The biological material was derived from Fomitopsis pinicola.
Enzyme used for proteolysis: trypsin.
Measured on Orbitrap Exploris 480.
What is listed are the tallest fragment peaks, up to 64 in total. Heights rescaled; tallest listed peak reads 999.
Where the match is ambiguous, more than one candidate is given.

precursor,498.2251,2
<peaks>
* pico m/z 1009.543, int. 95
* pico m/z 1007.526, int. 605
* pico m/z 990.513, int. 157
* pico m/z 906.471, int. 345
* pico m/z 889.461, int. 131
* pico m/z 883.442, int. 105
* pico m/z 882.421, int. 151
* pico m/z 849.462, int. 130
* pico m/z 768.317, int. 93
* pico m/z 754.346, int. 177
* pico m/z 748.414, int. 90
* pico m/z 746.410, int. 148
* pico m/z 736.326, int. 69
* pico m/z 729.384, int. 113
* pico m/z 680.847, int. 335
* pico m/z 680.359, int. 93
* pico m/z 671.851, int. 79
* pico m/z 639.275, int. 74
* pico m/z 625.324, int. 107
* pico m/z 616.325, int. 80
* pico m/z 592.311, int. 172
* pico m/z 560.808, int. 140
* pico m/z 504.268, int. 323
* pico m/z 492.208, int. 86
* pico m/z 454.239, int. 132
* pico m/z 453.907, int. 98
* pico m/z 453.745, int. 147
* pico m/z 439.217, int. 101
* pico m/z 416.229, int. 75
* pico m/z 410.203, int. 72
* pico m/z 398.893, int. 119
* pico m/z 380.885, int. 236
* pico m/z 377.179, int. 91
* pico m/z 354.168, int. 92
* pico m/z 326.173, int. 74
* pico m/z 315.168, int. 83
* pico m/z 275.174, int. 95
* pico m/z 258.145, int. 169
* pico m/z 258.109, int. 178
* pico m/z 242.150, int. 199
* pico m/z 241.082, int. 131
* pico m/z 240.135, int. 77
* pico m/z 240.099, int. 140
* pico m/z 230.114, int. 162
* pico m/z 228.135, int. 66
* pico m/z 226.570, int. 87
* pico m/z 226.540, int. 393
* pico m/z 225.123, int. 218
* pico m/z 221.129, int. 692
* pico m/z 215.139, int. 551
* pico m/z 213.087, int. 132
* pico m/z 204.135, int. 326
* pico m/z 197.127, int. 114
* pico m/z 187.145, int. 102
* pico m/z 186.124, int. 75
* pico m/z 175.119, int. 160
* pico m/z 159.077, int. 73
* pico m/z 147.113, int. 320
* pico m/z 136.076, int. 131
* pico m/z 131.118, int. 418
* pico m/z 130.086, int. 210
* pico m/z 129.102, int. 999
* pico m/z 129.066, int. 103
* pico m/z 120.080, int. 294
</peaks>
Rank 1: LNEFDSDR
Confidence: 0.90
Formula: C41H62N12O17; Bond coverage: 5 of 7; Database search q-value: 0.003; Source protein: Clathrin adaptor mu subunit (FOMPIDRAFT_151657, S8F7H6); Measured neutral mass: 994.436 Da
Annotation:
<peaks>
* pico m/z 1009.543, int. 95 none
* pico m/z 1007.526, int. 605 none
* pico m/z 990.513, int. 157 none
* pico m/z 906.471, int. 345 none
* pico m/z 889.461, int. 131 none
* pico m/z 883.442, int. 105 none
* pico m/z 882.421, int. 151 none
* pico m/z 849.462, int. 130 none
* pico m/z 768.317, int. 93 y6
* pico m/z 754.346, int. 177 none
* pico m/z 748.414, int. 90 none
* pico m/z 746.410, int. 148 none
* pico m/z 736.326, int. 69 none
* pico m/z 729.384, int. 113 none
* pico m/z 680.847, int. 335 none
* pico m/z 680.359, int. 93 none
* pico m/z 671.851, int. 79 none
* pico m/z 639.275, int. 74 y5
* pico m/z 625.324, int. 107 none
* pico m/z 616.325, int. 80 none
* pico m/z 592.311, int. 172 none
* pico m/z 560.808, int. 140 none
* pico m/z 504.268, int. 323 none
* pico m/z 492.208, int. 86 y4
* pico m/z 454.239, int. 132 none
* pico m/z 453.907, int. 98 none
* pico m/z 453.745, int. 147 none
* pico m/z 439.217, int. 101 none
* pico m/z 416.229, int. 75 none
* pico m/z 410.203, int. 72 none
* pico m/z 398.893, int. 119 none
* pico m/z 380.885, int. 236 none
* pico m/z 377.179, int. 91 y3
* pico m/z 354.168, int. 92 none
* pico m/z 326.173, int. 74 none
* pico m/z 315.168, int. 83 none
* pico m/z 275.174, int. 95 none
* pico m/z 258.145, int. 169 none
* pico m/z 258.109, int. 178 none
* pico m/z 242.150, int. 199 none
* pico m/z 241.082, int. 131 none
* pico m/z 240.135, int. 77 none
* pico m/z 240.099, int. 140 none
* pico m/z 230.114, int. 162 none
* pico m/z 228.135, int. 66 b2
* pico m/z 226.570, int. 87 none
* pico m/z 226.540, int. 393 none
* pico m/z 225.123, int. 218 none
* pico m/z 221.129, int. 692 none
* pico m/z 215.139, int. 551 none
* pico m/z 213.087, int. 132 none
* pico m/z 204.135, int. 326 none
* pico m/z 197.127, int. 114 none
* pico m/z 187.145, int. 102 none
* pico m/z 186.124, int. 75 none
* pico m/z 175.119, int. 160 y1
* pico m/z 159.077, int. 73 none
* pico m/z 147.113, int. 320 none
* pico m/z 136.076, int. 131 none
* pico m/z 131.118, int. 418 none
* pico m/z 130.086, int. 210 none
* pico m/z 129.102, int. 999 none
* pico m/z 129.066, int. 103 none
* pico m/z 120.080, int. 294 imm F
</peaks>
Probably mixed in: IQELTGTRPYQGK (3+, m/z 497.60): y1 (147.113); y2 (204.135); b2 (242.150); y5 (592.311); y6 (748.414); y7 (849.462); y9 (1007.526)